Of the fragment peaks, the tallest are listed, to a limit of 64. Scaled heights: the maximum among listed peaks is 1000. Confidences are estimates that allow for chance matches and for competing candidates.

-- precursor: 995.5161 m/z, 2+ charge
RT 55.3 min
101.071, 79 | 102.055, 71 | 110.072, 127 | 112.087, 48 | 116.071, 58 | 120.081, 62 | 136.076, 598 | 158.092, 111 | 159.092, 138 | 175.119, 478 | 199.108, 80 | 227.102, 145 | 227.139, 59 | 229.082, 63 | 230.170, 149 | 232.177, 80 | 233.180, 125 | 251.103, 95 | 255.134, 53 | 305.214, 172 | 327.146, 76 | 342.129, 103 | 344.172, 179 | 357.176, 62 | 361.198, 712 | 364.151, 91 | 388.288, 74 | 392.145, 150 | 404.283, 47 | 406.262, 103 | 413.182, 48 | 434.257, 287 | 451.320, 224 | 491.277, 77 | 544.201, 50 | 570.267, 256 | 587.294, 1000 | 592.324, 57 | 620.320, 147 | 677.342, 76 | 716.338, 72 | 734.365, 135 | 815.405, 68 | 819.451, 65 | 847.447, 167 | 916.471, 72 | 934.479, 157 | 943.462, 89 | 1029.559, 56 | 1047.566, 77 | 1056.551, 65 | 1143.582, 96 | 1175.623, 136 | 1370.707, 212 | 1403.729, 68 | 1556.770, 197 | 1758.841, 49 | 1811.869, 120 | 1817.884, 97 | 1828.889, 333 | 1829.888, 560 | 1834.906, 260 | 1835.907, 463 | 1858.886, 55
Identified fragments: immonium Q (101.07); immonium E (102.06); immonium R-17 (112.09); y1-17 (158.09); immonium W (159.09); y1 (175.12); int(EP-28) (199.11); int(EP) (227.10); whole tag (305.21); y2-17 (344.17); int(QVE) (357.18); y2 (361.20); a1 (406.26); int(PEW) (413.18); b1 (434.26); b2 (491.28); y4-17 (570.27); y4 (587.29); a3 (592.32); b3 (620.32); b4 (677.34); y5 (716.34); b5 (734.37); y6 (815.41); a6 (819.45); b6 (847.45); b7-18 (916.47); b7 (934.48); y7 (943.46); b8-18 (1029.56); b8 (1047.57); y8 (1056.55); y9 (1143.58); b9 (1175.62); y12 (1370.71); b11 (1403.73); y14 (1556.77)
Best hit: (+304.21)-EGEGGLSLQVEPEWR
How sure: very high
Other candidates: -
Calculated monoisotopic mass: 1989.0128 Da
Precursor mass error: +2.4 ppm
Explained intensity: 59%
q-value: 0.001
Organism: Homo sapiens
Neutral mass: 1989.018 Da
Order taken from the database: P12-E13

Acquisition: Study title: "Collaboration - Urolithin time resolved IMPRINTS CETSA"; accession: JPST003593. Taxon: Homo sapiens. Sample details: strain: HEK293; material: cells; fraction: 2. Peptides were produced with trypsin as the protease. The instrument in this experiment was Q Exactive; ions were fragmented by HCD.